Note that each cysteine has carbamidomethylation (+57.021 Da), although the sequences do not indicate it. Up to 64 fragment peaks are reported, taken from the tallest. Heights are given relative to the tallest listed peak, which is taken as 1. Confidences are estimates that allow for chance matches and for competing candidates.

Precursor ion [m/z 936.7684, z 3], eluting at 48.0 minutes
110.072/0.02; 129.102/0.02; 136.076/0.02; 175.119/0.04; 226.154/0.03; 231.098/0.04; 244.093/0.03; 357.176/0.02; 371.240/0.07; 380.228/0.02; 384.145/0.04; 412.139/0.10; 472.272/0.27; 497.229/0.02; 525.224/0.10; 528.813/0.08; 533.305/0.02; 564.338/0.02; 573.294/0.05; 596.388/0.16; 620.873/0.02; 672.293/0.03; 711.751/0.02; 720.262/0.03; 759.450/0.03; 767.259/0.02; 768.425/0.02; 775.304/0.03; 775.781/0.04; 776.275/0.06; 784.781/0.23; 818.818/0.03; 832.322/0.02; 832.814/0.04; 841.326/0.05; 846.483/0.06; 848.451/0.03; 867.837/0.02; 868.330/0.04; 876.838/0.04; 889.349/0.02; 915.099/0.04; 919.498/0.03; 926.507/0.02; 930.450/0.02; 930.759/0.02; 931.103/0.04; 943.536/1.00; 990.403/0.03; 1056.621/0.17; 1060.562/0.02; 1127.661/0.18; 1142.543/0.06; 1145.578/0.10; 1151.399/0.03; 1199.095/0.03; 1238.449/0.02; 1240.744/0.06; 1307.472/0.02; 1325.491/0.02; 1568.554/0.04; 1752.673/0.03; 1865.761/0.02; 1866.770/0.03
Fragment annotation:
y1 +R	175.119
y3 +PV	371.240
y5 +PK	596.388
y6 +Y	759.450
y6^2+	380.228
y7 +S	846.483
y8 +P	943.536
y8^2+	472.272
y9 +L	1056.621
y9^2+	528.813
y10 +A	1127.661
y10^2+	564.338
y11 +L	1240.744
y11^2+	620.873
b6	775.304
b9 +N[Deamidated]TC	1151.399
b10 +S	1238.449
b12^2+ +SN	720.262
b13 +E	1568.554
b13^2+	784.781
b14^2+ +L	841.326
b15 +A	1752.673
b15^2+	876.838
b16 +L	1865.761
y8-NH3	926.507
b11-H2O	1307.472
b12-NH3^2+	711.751
b13-H2O^2+	775.781
b13-NH3^2+	776.275
b14-H2O^2+	832.322
b14-NH3^2+	832.814
b15-H2O^2+	867.837
b15-NH3^2+	868.330
p-H2O^3+	930.759
int PK	226.154
int NE	244.093
int NEL	357.176
immonium H	110.072
immonium Y	136.076
b16 13C	1866.770
Best candidate: CGHIFCN[Deamidated]TCSSNELALPSYPKPVR
Confidence in the match: 65%
Not ruled out: CGHIFCNTCSSN[Deamidated]ELALPSYPKPVR, 30%
The site of the modification is ambiguous.
Measured neutral mass: 2807.283 Da

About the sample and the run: The sample under study is from Homo sapiens. Ion dissociation was performed by HCD.